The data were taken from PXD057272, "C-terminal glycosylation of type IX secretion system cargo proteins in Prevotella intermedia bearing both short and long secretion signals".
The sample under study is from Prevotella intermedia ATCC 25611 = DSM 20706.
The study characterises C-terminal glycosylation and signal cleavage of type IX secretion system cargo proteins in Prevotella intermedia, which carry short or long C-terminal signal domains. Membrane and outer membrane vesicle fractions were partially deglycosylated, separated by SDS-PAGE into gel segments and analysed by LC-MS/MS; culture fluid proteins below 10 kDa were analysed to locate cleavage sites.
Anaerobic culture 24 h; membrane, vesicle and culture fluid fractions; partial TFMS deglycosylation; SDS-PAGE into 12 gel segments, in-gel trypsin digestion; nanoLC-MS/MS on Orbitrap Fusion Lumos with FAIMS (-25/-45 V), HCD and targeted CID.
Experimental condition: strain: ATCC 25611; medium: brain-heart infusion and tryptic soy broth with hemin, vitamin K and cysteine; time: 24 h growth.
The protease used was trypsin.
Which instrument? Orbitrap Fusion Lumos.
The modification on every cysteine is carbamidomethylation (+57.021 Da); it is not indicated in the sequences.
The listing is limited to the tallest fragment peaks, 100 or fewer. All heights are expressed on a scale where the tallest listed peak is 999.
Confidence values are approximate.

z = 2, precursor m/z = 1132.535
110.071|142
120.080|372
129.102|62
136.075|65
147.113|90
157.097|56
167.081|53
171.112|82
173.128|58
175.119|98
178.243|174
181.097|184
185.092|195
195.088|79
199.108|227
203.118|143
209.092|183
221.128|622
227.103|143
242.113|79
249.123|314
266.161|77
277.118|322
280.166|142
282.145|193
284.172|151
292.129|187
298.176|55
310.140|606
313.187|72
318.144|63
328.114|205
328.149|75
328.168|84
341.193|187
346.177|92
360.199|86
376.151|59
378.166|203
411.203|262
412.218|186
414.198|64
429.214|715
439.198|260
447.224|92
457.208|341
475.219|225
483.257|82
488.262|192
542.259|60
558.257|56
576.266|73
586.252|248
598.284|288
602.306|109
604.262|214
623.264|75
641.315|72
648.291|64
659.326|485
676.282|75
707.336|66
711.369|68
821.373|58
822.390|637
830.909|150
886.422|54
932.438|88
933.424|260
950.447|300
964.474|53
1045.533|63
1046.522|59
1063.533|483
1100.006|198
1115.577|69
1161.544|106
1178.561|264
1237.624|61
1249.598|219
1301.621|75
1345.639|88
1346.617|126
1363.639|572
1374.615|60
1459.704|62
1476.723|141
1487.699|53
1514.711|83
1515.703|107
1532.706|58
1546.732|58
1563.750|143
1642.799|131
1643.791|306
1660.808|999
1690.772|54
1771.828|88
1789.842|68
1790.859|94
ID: EPTFEPSINADIQYGNFGHK
Confidence in the match: 0.99
Not ruled out: none
Molecular formula: C102H146N26O33; Calculated mass: 2263.0546 Da; Bonds covered: 18 of 19; Order not shown by the fragments: E1-P2
What each peak is: 1660.808 is y15; 822.390 is y7; 221.128 is internal TF-28; 310.140 is b3-18; 1363.639 is y12; 659.326 is y6; 1063.533 is y9; 120.080 is F immonium; 457.208 is b4-18; 277.118 is internal FE; 249.123 is internal TF; 1643.791 is y15-17; 950.447 is y8; 598.284 is internal PSINAD; 1178.561 is y10; 933.424 is y8-17; 586.252 is b5-18; 199.108 is a2; 475.219 is b4; 1249.598 is y11; 604.262 is b5; 378.166 is internal TFE; 185.092 is internal PS; 488.262 is y4; 341.193 is y3; 292.129 is internal QY; 412.218 is internal PSIN; 209.092 is b2-18; 284.172 is y2; 830.909 is y15^2+; 227.103 is b2; 1563.750 is y14; 110.071 is H immonium; 280.166 is internal PSI-18; 1476.723 is y13; 1642.799 is y15-18; 1346.617 is y12-17; 602.306 is y5; 1790.859 is y16 M+1; 447.224 is a4; 346.177 is internal PTF; 147.113 is y1; 1345.639 is y12-18; 1771.828 is y16-18; 328.168 is internal PTF-18; 483.257 is internal PSINA; 195.088 is internal GH; 266.161 is y2-18; 328.149 is b3; 576.266 is a5; 1789.842 is y16; 136.075 is Y immonium; 414.198 is internal INAD; 1459.704 is y13-17; 129.102 is y1-18; 1546.732 is y14-17; 157.097 is internal PS-28; 298.176 is internal PSI; 886.422 is y16-18^2+; 167.081 is internal PS-18